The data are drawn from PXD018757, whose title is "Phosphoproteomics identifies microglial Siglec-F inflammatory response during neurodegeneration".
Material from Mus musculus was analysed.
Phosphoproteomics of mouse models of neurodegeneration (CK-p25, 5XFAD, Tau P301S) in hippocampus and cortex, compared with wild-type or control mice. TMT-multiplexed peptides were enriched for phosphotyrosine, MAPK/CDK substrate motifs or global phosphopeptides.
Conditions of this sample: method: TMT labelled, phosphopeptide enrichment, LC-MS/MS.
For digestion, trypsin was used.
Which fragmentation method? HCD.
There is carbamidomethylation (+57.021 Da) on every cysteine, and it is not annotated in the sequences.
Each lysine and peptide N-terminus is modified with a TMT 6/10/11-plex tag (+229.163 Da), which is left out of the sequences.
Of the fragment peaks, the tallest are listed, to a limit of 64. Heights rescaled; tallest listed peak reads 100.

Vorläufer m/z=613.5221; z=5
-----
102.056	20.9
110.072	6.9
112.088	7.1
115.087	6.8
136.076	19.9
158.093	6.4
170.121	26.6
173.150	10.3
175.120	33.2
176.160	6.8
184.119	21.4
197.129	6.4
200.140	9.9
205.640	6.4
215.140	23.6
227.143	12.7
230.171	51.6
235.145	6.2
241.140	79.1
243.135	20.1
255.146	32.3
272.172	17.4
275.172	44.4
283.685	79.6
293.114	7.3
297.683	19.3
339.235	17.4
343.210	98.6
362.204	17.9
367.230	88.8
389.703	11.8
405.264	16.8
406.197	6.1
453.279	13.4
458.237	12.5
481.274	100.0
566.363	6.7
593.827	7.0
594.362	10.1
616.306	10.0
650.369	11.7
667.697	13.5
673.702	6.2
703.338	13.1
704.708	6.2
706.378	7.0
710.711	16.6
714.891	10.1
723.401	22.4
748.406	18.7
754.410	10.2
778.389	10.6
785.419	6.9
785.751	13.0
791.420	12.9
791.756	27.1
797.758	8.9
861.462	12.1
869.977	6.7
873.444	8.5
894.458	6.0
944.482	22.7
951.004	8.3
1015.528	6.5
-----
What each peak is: 175.120 y1 +R | 272.172 y2 +P | 343.210 y3 +A | 458.237 y4 +D | 616.306 y6 +SA | 703.338 y7 +S | 873.444 y9 +GI | 944.482 y10 +A | 367.230 b1 +H | 184.119 b1²⁺ | 481.274 b2 +N | 241.140 b2²⁺ | 594.362 b3 +I | 297.683 b3²⁺ | 723.401 b4 +E | 362.204 b4²⁺ | 158.093 y1-NH3 | 255.146 y2-NH3 | 869.977 y15-H3PO4²⁺ | 706.378 b4-NH3 | 339.235 a1 | 453.279 a2 | 566.363 a3 | 197.129 internal VP | 215.140 internal IE-CO | 243.135 internal IE | 293.114 internal EY | 406.197 internal IEY | 102.056 immonium E | 110.072 immonium H | 112.088 immonium R-NH3 | 136.076 immonium Y | 230.171 cleaved tag
ID: HNIEIEYVPRKS[Phospho]DAGISSADAPR
Confidence in the match: 0.65
Close rivals: HNIEIEY[Phospho]VPRKSDAGISSADAPR, 0.35